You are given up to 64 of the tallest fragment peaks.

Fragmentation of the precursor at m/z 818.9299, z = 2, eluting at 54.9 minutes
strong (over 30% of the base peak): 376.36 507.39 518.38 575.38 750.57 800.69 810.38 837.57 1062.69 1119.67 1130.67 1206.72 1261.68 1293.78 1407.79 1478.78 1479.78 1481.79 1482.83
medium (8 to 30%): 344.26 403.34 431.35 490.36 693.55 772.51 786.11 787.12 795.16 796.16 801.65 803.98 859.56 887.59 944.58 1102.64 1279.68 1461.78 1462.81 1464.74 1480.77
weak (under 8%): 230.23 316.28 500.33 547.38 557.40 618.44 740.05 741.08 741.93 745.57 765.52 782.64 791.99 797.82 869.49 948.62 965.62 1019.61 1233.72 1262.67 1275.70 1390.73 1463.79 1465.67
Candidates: {"[TMT6plex]-NSSGPQSGWMK[TMT6plex]": "99%"}
Formula: C65[13C]8H115N17[15N]2O21S
Calculated monoisotopic mass: 1635.8445 Da
Error: +0.5 ppm
Backbone bonds with an ion: 10 of 10
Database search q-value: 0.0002
Protein match: Protein SCAF11 (SCAF11, Q99590)
Stretches of unproven order: none
Ions assigned:
| m/z | ion |
|---|---|
| 810.38 | p-18^2 |
| 1119.67 | y8 |
| 1062.69 | y7 |
| 1293.78 | y10 |
| 750.57 | y4 |
| 1261.68 | b10 |
| 837.57 | y5 |
| 1206.72 | y9 |
| 507.39 | y2 |
| 376.36 | y1 |
| 1130.67 | b9 |
| 575.38 | b4 |
| 518.38 | b3 |
| 887.59 | b7 |
| 431.35 | b2 |
| 344.26 | b1 |
| 693.55 | y3 |
| 944.58 | b8 |
| 1102.64 | y8-17 or a9 |
| 403.34 | a2 |
| 490.36 | a3 or y2-17 |
| 772.51 | a6 |
| 859.56 | a7 |
| 1233.72 | a10 |
| 500.33 | b3-18 |
| 316.28 | a1 |
| 1262.67 | b10 isotope |
| 965.62 | y6 |
| 557.40 | b4-18 |
| 948.62 | y6-17 |
| 782.64 | b6-18 |
| 1275.70 | y10-18 |
| 547.38 | a4 |
| 869.49 | b7-18 |

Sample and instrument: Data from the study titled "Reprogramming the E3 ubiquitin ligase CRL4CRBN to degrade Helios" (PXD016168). Species of origin: Homo sapiens. Recorded for this sample: run type: fraction series; strain: Jurkat; material: cells; health: T-cell acute lymphoblastic leukemia cell line; time: 4 hours; tmt channels: vehicle (DMSO) x3, ALV1 1 µM, ALV2 1 µM; fraction: 23. Protease for the digest: trypsin. Spectra were acquired by CID fragmentation; the instrument was Orbitrap Fusion Lumos. MS2 resolution: low (0.5 m/z tolerance).